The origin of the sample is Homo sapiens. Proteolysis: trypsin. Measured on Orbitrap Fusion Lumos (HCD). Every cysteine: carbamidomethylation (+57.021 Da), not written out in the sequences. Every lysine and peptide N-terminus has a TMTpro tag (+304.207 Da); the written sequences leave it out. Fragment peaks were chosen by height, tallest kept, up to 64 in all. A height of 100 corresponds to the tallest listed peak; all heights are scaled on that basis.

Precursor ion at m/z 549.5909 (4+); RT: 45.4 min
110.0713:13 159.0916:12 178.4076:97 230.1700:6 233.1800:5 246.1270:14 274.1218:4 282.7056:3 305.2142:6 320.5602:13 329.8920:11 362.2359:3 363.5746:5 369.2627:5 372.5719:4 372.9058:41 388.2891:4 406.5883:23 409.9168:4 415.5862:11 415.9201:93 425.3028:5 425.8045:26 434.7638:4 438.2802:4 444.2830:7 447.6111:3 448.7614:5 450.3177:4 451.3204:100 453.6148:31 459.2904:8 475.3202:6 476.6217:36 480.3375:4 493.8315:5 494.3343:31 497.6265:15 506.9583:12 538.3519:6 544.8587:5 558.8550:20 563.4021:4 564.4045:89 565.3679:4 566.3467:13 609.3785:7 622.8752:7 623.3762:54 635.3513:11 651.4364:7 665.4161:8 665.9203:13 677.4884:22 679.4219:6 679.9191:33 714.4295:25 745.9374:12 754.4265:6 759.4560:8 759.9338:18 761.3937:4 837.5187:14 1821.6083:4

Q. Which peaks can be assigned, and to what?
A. y_1 (451.3204) | b_5+++ (415.9201) | y_2 (564.4045) | b_5++ (623.3762) | b_4+++ (372.9058) | b_6++ (679.9191) | b_6+++ (453.6148) | b_3++ (494.3343) | b_2++ (425.8045) | y_3 (677.4884) | b_4++ (558.8550) | b_7++ (759.9338) | y_4 (837.5187) | internal LC-CO (246.1270) | imm(H) (110.0713) | b_7+++ (506.9583) | b_3+++ (329.8920) | cleaved tag (305.2142) | b_1++ (369.2627) | internal LC (274.1218) | y_2++ (282.7056)

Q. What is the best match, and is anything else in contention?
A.
  KLHEELCILK, 99%

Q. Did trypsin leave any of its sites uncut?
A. Yes: after K1 (1 in all).

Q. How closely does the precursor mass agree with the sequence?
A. Against the calculated m/z of 549.5905, the error is +0.7 ppm.

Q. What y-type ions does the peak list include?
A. y1, y2, y3 and y4.

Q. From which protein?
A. Centrosomal protein of 63 kDa (CEP63, Q96MT8), residues 102 to 111.